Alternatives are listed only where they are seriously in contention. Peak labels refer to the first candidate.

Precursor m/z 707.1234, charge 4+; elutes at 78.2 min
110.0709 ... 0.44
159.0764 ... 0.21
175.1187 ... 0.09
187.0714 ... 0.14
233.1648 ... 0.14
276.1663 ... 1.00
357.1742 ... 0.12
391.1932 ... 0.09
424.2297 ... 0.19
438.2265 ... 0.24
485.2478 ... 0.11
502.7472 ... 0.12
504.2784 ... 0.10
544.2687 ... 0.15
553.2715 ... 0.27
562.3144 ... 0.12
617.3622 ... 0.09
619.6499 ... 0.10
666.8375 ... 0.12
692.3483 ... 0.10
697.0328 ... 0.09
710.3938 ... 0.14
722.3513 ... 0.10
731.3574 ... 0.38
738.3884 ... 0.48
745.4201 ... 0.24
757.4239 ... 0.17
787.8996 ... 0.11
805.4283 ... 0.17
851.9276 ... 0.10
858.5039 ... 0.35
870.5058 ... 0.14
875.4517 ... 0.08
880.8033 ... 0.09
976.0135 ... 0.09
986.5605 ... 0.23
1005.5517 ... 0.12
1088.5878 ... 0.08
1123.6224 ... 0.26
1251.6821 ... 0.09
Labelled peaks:
110.0709: immonium H
159.0764: a2
175.1187: y1
187.0714: b2
276.1663: y2
357.1742: int(LNE)
391.1932: y3
438.2265: b9++
485.2478: b5
502.7472: b10++
504.2784: y4
544.2687: b11-H2O++
553.2715: b11++
562.3144: y9++
617.3622: y5
666.8375: b13++
710.3938: a8
722.3513: b14-H2O++
731.3574: b14++
738.3884: b8
745.4201: y6
787.8996: b15++
851.9276: b16++
858.5039: y7
875.4517: b9
976.0135: y16++
986.5605: y8
1123.6224: y9
1251.6821: y10
Proposed peptide: DAAARPGVHETLNEIQHQLQLLDTR (high)
Protein: EMILIN-1 (EMILIN1, Q9Y6C2)
Order taken from the database: D1-A2, A3-R5, P6-V8, L12-N13

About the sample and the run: Taxon: Homo sapiens. Recorded for this sample: clinical group: histologically normal; time: adult; material: testis; extract: SDS-PAGE gel protein fractionation; method: gel fractionation, LTQ Orbitrap Elite; fraction: 07. Frag. method: HCD.